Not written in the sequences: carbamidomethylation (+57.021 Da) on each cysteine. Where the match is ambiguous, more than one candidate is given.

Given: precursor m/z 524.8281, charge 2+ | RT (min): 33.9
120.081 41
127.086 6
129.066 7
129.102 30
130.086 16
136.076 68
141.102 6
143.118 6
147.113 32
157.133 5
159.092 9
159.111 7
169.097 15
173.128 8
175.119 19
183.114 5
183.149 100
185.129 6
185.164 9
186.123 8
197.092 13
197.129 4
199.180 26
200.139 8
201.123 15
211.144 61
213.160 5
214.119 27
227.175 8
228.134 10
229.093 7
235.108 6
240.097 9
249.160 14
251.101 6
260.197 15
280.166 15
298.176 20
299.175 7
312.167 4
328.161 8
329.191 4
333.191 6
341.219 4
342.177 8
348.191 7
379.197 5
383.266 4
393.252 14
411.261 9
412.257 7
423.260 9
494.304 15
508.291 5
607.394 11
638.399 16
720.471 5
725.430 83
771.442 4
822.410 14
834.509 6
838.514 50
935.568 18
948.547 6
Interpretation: LPLSLPVGPR
Certainty: 0.99
Other candidates: none found
PTMs: none | Formula: C49H85N13O12 | Monoisotopic mass: 1047.6441 Da | Intensity explained: 43% | Backbone bonds with an ion: 6 of 9 | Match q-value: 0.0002 | Measured neutral mass: 1047.642 Da
Peak identities: 175.119 y1 | 183.149 a2 | 211.144 b2 | 280.166 internal PLS-H2O | 298.176 internal PLS | 312.167 y3-NH3 | 329.191 y3 | 383.266 a4 | 393.252 b4-H2O | 411.261 b4 | 508.291 y5-NH3 | 638.399 y6 | 720.471 b7 | 725.430 y7 | 838.514 y8 | 935.568 y9

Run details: The sample was prepared from Gallus gallus. The study asks how gut bacteria of laying hens use myo-inositol, using anaerobic enrichment cultures from ileal and caecal digesta of three hens grown in minimal medium without myo-inositol, with unlabelled myo-inositol or with 13C-labelled myo-inositol. Cultures were sampled over a 36 h time course for metaproteomics with protein stable-isotope probing and 13C-NMR metabolomics. Experimental condition: material: enrichment culture cell pellet from caecal digesta; treatment: 13C-labelled myo-inositol, 1 mM; dose: 1 mM; time: 8 hour incubation; medium: anaerobic minimal medium, 39 °C. Peptides were generated by digestion with trypsin. The mass spectrometer used was Q Exactive HF, with HCD as the fragmentation method.